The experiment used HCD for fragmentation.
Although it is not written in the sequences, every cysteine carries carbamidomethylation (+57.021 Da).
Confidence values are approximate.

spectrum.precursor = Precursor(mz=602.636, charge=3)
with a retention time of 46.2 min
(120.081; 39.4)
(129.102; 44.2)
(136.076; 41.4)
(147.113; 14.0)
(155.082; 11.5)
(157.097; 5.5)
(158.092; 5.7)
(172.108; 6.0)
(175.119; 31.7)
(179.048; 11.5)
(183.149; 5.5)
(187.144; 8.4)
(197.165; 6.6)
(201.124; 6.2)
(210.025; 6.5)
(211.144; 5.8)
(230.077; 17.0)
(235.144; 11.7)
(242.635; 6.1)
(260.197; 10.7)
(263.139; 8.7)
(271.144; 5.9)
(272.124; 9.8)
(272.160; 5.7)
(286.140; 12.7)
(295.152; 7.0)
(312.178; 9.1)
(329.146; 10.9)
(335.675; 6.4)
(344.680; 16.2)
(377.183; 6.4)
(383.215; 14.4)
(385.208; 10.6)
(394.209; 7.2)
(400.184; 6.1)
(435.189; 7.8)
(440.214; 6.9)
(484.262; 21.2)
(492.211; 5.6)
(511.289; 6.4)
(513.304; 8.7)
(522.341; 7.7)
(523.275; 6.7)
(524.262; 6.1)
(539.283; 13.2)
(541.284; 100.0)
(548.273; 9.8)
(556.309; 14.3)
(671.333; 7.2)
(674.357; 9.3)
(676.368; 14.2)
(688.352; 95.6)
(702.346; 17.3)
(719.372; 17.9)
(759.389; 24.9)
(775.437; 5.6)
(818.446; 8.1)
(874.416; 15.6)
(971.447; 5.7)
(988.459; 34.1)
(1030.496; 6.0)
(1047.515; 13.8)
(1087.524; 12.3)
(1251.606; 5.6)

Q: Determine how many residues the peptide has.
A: It contains 16 residues.

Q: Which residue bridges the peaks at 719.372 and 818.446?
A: gap=99.074; residue=valine (V); residue mass=99.068

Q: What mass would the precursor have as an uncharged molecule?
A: Taking the proton mass 1.00728 off the m/z and then multiplying by 3 gives 1804.886 Da.

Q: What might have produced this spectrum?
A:
1. [+43.0058]-KLGDVYVNDAFGTAHR | secure

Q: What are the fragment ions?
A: 541.284 -> y5+, 688.352 -> y6+, 136.076 -> imm. Y, 120.081 -> imm. F, 988.459 -> y9+, 175.119 -> y1+, 759.389 -> y7+, 484.262 -> y4+, 719.372 -> b6+, 702.346 -> b6-NH3+, 230.077 -> internal ND, 344.680 -> y6++, 874.416 -> y8+, 383.215 -> y3+, 556.309 -> b5+, 1047.515 -> b9+, 539.283 -> b5-NH3+, 286.140 -> internal LGD, 1087.524 -> y10+, 235.144 -> internal VY-CO, 329.146 -> internal VND, 385.208 -> internal LGDV, 272.124 -> internal GDV, 312.178 -> y2+, 263.139 -> internal VY, 818.446 -> b7+, 435.189 -> internal GDVY, 295.152 -> y2-NH3+, 440.214 -> b4-NH3+, 523.275 -> y5-H2O+, 335.675 -> y6-H2O++, 377.183 -> internal YVN, 242.635 -> y4++, 400.184 -> internal VNDA, 524.262 -> b9++, 172.108 -> b1+, 271.144 -> y5++, 158.092 -> y1-NH3+, 492.211 -> internal YVND

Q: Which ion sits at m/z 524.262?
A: The ion b9++ accounts for m/z 524.262: the first 9 residues (KLGDVYVND), charge 2+.